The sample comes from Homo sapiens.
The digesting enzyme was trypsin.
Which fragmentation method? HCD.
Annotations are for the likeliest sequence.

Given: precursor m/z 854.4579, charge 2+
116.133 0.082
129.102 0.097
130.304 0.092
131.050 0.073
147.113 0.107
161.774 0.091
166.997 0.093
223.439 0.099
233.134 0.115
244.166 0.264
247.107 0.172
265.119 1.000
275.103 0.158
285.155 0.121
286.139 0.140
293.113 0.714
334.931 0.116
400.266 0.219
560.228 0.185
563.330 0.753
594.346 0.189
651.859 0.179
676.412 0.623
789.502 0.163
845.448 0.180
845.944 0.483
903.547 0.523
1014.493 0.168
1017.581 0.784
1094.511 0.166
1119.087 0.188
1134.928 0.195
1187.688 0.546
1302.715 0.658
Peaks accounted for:
147.113 → y1 +K
244.166 → y2 +P
400.266 → y3 +R
563.330 → y4 +Y
676.412 → y5 +I
789.502 → y6 +L
903.547 → y7 +N
1017.581 → y8 +N
1187.688 → y10 +GL
594.346 → y10++
1302.715 → y11 +D
651.859 → y11++
293.113 → b2 +Q(deam)Y
129.102 → y1-H2O
275.103 → b2-H2O
560.228 → b5-H2O
1014.493 → b9-H2O
265.119 → a2
845.448 → prec-H2O++
845.944 → prec-NH3++
285.155 → int. GLN
286.139 → int. IDG
Likeliest peptide: Q(deam)YIDGLNNLIYRPK
Confidence: 0.99
Not ruled out: none close
Elemental formula: C78H122N20O23; Calculated monoisotopic mass: 1706.8992 Da; Bond coverage: 11 of 13; Taxon: Homo sapiens